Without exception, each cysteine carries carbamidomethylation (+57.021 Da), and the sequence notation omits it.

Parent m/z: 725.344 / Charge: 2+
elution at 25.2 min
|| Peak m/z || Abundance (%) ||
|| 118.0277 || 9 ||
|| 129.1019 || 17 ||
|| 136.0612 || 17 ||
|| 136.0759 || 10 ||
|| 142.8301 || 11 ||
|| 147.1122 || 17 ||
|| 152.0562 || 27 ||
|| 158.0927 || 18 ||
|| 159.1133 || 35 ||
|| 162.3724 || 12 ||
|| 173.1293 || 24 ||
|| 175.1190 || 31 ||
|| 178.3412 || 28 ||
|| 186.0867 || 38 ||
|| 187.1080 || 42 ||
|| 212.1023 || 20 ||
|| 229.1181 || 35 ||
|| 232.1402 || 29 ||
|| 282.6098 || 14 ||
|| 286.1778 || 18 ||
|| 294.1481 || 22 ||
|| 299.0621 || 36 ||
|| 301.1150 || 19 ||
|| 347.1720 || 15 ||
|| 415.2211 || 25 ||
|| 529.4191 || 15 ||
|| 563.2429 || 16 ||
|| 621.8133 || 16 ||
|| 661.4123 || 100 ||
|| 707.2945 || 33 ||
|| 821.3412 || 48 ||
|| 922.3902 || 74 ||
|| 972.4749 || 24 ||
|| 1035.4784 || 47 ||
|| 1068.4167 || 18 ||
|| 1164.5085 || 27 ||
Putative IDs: {"SVVELTNGSSEDGR": "firm"}
Modifications: none; Theoretical neutral mass: 1448.6743 Da; Matched intensity: 50%; Cleavages seen: 10 of 13; Neutral mass: 1448.673 Da; Residues whose order the peaks leave open: S1-V2, G8-S9, S10-E11
Peak labels:
158.0927  y1-17
159.1133  a2
175.1190  y1
187.1080  b2
229.1181  internal-VE
232.1402  y2
286.1778  b3
347.1720  y3
415.2211  b4
563.2429  y5
707.2945  y7
821.3412  y8
922.3902  y9
1035.4784  y10
1164.5085  y11

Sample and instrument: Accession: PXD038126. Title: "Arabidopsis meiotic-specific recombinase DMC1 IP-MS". The sample is from Arabidopsis thaliana. The sample: treatment: anti-FLAG immunoprecipitation. The sample was digested using trypsin. Acquired on Orbitrap Fusion Lumos with HCD.